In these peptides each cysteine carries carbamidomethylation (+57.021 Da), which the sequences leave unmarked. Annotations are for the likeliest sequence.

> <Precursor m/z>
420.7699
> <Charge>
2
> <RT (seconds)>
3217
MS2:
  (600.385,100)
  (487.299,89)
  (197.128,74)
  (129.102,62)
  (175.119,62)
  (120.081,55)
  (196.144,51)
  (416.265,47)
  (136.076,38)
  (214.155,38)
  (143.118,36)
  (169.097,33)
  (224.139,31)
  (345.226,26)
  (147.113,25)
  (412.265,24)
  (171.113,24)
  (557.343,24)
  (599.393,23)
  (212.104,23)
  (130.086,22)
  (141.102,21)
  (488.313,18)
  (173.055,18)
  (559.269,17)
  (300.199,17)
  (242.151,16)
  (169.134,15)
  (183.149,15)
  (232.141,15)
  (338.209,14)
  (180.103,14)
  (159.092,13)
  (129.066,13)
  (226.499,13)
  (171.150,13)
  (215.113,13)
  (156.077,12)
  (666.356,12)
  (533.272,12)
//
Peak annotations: {"129.07": "b2", "175.12": "y1", "214.16": "a3", "224.14": "b3-H2O", "242.15": "b3", "300.20": "y5²⁺", "599.39": "y5"}
Sequence: AGIPTIIR
Confidence: less likely
Close rivals: GLAPTLLR [less likely]; QLLTPLR [less likely]
Neutral mass: 839.525 Da

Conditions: Species: Sporothrix sp. The digestion used trypsin. Setup: Orbitrap Exploris 480, HCD.